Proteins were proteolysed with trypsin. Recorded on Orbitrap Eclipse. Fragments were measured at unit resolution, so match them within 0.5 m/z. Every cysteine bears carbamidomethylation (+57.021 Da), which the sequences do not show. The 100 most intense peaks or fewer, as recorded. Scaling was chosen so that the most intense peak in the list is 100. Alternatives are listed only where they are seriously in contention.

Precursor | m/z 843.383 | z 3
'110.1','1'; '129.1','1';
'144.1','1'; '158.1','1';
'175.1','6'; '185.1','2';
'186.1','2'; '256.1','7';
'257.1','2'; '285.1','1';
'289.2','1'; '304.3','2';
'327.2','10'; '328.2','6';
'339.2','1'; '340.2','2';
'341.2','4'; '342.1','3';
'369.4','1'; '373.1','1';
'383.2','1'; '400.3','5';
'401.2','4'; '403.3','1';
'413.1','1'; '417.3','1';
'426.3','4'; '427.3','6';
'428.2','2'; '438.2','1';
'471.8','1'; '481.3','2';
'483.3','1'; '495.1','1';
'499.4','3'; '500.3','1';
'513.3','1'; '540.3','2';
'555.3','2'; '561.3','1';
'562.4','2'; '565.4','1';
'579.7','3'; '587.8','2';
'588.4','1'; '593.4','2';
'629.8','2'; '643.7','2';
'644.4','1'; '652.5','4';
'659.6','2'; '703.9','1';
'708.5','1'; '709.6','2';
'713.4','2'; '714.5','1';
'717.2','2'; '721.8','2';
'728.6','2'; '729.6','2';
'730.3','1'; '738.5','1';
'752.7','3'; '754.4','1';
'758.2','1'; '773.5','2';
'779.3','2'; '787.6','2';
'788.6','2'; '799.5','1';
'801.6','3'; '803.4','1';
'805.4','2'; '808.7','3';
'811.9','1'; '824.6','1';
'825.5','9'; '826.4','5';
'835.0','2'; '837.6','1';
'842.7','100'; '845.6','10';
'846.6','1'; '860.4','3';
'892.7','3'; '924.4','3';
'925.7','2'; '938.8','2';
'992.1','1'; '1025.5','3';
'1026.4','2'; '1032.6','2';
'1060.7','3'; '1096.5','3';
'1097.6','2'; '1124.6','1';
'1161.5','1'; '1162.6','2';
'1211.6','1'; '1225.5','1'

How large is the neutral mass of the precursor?
With 1.00728 as the proton mass, (m/z − 1.00728) × 3 = 2527.127 Da.

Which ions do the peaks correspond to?
110.1 Imm-H, 175.1 y1, 304.3 y2, 403.3 b8 2+, 483.3 b5, 652.5 b13 2+, 659.6 b7-H2O, 717.2 b14 2+, 752.7 b15 2+, 787.6 b8-H2O, 788.6 b8-NH3, 805.4 b8, 837.6 precursor-H2O 3+, 892.7 b9, 924.4 y8, 1025.5 y9, 1060.7 b11, 1096.5 y10, 1097.6 y10 M+1, 1225.5 y11

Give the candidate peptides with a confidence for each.
#1 KLAGLHGQSPANEEATGDEM[Oxidation]GDER	firm, 99%